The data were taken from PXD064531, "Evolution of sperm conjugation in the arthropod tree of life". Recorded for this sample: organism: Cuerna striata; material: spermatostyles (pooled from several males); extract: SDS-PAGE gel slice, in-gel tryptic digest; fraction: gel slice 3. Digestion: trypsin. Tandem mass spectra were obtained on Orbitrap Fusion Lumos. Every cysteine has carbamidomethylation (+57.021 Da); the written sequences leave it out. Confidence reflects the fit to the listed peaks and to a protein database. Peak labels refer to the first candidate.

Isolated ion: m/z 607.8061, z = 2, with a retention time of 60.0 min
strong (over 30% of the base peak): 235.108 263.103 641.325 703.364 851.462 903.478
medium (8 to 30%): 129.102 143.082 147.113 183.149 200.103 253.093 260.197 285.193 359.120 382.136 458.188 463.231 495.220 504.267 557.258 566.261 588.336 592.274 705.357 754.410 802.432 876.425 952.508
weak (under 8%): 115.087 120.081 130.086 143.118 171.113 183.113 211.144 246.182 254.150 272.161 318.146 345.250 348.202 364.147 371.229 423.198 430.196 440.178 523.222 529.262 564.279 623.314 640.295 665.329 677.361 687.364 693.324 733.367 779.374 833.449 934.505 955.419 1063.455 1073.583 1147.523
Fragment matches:
mz,ion
147.113,y1 +K
260.197,y2 +L
504.267,y4 +DE
641.325,y5 +H
754.410,y6 +I
851.462,y7 +P
952.508,y8 +T
263.103,b2 +DF
364.147,b3 +T
955.419,b8
129.102,y1-H2O
130.086,y1-NH3
371.229,y3-H2O
623.314,y5-H2O
833.449,y7-H2O
934.505,y8-H2O
235.108,a2
183.149,internal-PI-CO
211.144,internal-PI
253.093,internal-HD
348.202,internal-PIH
382.136,internal-HDE
463.231,internal-PIHD
495.220,internal-IHDE
592.274,internal-PIHDE
705.357,internal-PIHDEL
120.081,imm(F)
Candidate peptides: {"DFTPIHDELK": 0.99}
Modifications: none
Chemical formula: C55H83N13O18
Error: -0.2 ppm
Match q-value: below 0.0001
Order not shown by the fragments: D1-F2, D7-E8